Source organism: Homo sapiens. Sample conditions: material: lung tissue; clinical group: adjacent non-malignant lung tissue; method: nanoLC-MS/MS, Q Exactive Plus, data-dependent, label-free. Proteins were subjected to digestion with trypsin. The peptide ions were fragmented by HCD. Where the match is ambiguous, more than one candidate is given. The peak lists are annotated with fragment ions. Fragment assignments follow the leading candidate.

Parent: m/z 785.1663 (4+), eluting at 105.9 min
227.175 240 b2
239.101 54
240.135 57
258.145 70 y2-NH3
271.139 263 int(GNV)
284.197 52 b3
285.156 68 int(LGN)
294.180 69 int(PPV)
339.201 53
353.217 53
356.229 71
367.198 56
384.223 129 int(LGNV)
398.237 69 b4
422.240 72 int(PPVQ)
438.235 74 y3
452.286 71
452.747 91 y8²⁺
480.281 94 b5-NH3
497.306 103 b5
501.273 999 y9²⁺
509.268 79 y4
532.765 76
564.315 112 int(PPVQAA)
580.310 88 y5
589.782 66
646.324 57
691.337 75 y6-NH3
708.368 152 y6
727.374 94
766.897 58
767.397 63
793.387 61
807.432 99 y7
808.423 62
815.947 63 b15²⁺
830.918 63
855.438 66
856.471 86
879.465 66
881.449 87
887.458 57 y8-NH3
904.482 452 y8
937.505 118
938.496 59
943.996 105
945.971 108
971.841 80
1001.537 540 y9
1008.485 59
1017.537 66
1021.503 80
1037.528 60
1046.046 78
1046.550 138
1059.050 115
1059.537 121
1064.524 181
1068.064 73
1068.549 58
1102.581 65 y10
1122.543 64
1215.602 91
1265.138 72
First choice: LLGNVLVC(+57.02)VLAHHFGKEFTPPVQAAYQK with an M+1 precursor
Match probability: 0.90
Modifications: carbamidomethylation on C8 | Cleavages seen: 13 of 27 | Source protein: Hemoglobin subunit beta (HBB, P68871) | Location: 106-133 | Taxon: Homo sapiens | Measured neutral mass: 3136.636 Da (M+1 peak) | Order not fixed by the main ion series: L6-G15, K16-F18, Y26-K28